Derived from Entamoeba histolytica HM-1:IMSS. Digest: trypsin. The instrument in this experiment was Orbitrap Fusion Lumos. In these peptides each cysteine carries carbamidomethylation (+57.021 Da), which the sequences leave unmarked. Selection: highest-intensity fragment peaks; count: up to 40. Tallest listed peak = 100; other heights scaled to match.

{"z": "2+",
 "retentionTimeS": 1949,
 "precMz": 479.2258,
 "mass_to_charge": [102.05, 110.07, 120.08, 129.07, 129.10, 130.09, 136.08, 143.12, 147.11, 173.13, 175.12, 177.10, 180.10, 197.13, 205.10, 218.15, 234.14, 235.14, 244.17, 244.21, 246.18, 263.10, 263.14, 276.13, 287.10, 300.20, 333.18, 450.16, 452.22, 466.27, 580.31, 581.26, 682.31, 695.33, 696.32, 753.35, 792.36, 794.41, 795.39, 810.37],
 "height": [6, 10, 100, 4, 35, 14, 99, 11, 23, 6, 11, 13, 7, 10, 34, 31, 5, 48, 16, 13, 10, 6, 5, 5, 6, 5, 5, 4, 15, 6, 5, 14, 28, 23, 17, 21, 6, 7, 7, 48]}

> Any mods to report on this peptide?
No modifications to list.

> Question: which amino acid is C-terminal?
R, that is, arginine.

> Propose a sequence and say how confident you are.
1. FGATEYNR: 99%

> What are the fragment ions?
m/z 102.05: imm E
m/z 120.08: imm F
m/z 129.07: GA internal
m/z 136.08: imm Y
m/z 175.12: y(1)
m/z 177.10: a(2)
m/z 205.10: b(2)
m/z 276.13: b(3)
m/z 452.22: y(3)
m/z 581.26: y(4)
m/z 682.31: y(5)
m/z 753.35: y(6)
m/z 792.36: y(7)-H2O
m/z 810.37: y(7)

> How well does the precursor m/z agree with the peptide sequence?
The calculated m/z equals 479.2249; accordingly, the error equals +1.9 ppm.